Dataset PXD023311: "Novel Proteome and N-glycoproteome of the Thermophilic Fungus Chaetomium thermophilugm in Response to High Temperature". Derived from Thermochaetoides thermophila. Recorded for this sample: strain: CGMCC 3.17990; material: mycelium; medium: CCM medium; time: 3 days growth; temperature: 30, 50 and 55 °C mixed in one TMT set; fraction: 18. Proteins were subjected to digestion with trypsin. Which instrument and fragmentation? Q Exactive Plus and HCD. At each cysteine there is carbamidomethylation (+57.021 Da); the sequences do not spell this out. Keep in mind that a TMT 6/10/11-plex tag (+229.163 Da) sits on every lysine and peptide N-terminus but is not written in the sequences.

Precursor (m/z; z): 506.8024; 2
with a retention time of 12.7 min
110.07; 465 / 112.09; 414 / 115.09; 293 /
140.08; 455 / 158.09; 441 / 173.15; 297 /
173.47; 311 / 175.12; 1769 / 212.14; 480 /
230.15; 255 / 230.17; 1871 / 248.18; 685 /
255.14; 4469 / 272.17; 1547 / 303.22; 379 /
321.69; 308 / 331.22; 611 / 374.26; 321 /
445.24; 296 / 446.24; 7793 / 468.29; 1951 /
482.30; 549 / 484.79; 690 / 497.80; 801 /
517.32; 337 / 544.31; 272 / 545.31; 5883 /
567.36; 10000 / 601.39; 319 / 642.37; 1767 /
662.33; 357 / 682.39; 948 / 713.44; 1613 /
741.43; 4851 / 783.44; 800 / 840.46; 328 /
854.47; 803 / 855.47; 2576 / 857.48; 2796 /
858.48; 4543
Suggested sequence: TDVPVPR
Estimated confidence: very strong
Not ruled out: none
Modified residues: only the fixed ones | Theoretical neutral mass: 1011.5916 Da | Error: -1.3 ppm | Explained intensity: 72% | Bond coverage: 6 of 6 | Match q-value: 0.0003 | Measured neutral mass: 1011.590 Da | Stretches of unproven order: none
Assignments:
175.12	y1
272.17	y2
468.29	y4
567.36	y5
682.39	y6
331.22	b1
446.24	b2
545.31	b3
642.37	b4
741.43	b5
158.09	y1-17
255.14	y2-17
303.22	a1
517.32	a3
713.44	a5
497.80	precursor-18^2+
112.09	Imm-R-17
230.17	cleaved tag